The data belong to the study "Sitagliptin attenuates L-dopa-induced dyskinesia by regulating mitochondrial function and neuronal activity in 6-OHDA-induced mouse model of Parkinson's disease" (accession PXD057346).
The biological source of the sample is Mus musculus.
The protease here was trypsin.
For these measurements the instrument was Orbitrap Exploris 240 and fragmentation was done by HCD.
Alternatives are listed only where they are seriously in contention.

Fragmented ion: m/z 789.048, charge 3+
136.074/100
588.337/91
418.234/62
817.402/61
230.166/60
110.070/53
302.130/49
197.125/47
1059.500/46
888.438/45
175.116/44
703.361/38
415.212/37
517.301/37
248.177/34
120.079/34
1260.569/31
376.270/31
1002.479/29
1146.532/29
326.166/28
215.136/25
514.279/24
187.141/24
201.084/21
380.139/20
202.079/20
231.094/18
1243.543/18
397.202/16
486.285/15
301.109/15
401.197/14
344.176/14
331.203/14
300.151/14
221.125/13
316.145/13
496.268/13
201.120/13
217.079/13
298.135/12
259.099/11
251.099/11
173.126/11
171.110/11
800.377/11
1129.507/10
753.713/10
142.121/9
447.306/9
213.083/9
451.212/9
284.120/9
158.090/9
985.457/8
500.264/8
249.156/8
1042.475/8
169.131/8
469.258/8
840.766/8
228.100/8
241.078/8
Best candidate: LTEAVVTDYLNSGNANDAVSGVR
Estimated confidence: 99%
Could also be: n/a
Matched intensity: 79%
Bonds covered: 16 of 22
Organism: Mus musculus
Observed mass: 2364.122 Da
Fragment annotation:
136.074/100 <Y immonium>
588.337/91 <y_6>
418.234/62 <y_4>
817.402/61 <y_8>
230.166/60 <none>
110.070/53 <none>
302.130/49 <int. TEA>
197.125/47 <b_2-18>
1059.500/46 <y_11>
888.438/45 <y_9>
175.116/44 <y_1>
703.361/38 <y_7>
415.212/37 <b_4>
517.301/37 <y_5>
248.177/34 <none>
120.079/34 <none>
1260.569/31 <y_13>
376.270/31 <none>
1002.479/29 <y_10>
1146.532/29 <y_12>
326.166/28 <b_3-18>
215.136/25 <b_2>
514.279/24 <b_5>
187.141/24 <a_2>
201.084/21 <int. EA>
380.139/20 <int. TDY>
202.079/20 <int. NS>
231.094/18 <int. TE>
1243.543/18 <y_13-17>
397.202/16 <b_4-18>
486.285/15 <a_5>
301.109/15 <int. AND>
401.197/14 <int. TEAV>
344.176/14 <b_3>
331.203/14 <y_3>
300.151/14 <int. EAV>
221.125/13 <none>
316.145/13 <int. VTD>
496.268/13 <b_5-18>
201.120/13 <int. VT>
217.079/13 <int. TD>
298.135/12 <int. VTD-18>
259.099/11 <int. NSG>
251.099/11 <none>
173.126/11 <int. VT-28>
171.110/11 <int. AV>
800.377/11 <y_8-17>
1129.507/10 <y_12-17>
753.713/10 <none>
142.121/9 <none>
447.306/9 <none>
213.083/9 <int. TE-18>
451.212/9 <none>
284.120/9 <int. TEA-18>
158.090/9 <y_1-17>
985.457/8 <y_10-17>
500.264/8 <none>
249.156/8 <none>
1042.475/8 <y_11-17>
169.131/8 <none>
469.258/8 <none>
840.766/8 <none>
228.100/8 <none>
241.078/8 <none>